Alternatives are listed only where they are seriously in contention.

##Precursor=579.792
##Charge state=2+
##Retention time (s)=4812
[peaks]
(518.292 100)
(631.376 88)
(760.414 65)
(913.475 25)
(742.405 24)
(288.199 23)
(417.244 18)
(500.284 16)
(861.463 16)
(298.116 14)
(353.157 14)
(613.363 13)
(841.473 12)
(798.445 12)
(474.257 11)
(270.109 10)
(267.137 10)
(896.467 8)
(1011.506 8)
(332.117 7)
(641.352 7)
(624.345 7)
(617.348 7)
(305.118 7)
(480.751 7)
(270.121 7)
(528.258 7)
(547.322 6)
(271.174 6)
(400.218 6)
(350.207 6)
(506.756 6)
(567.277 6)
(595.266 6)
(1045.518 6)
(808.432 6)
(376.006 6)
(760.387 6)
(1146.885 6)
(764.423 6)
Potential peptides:
1. [Gln->pyro-Glu]-QWTELTELR: confident, 99%
Elemental formula: C52H79N13O17
Theoretical neutral mass: 1157.5717 Da
Bond coverage: 6 of 8
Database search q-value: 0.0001
Ion assignments: {"y(2)": 288.199, "y(3)": 417.244, "y(4)": 518.292, "y(5)": 631.376, "y(6)": 760.414, "y(7)": 861.463, "b(2)": 298.116, "y(2)-NH3": 271.174, "y(3)-NH3": 400.218, "y(4)-H2O": 500.284, "y(5)-H2O": 613.363, "y(6)-H2O": 742.405, "a(2)": 270.121}

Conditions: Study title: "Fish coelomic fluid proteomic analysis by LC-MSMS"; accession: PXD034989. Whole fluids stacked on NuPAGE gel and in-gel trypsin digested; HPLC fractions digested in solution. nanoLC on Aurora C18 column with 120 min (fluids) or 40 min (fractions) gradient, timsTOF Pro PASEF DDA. Digested with trypsin. Data acquired on timsTOF Pro.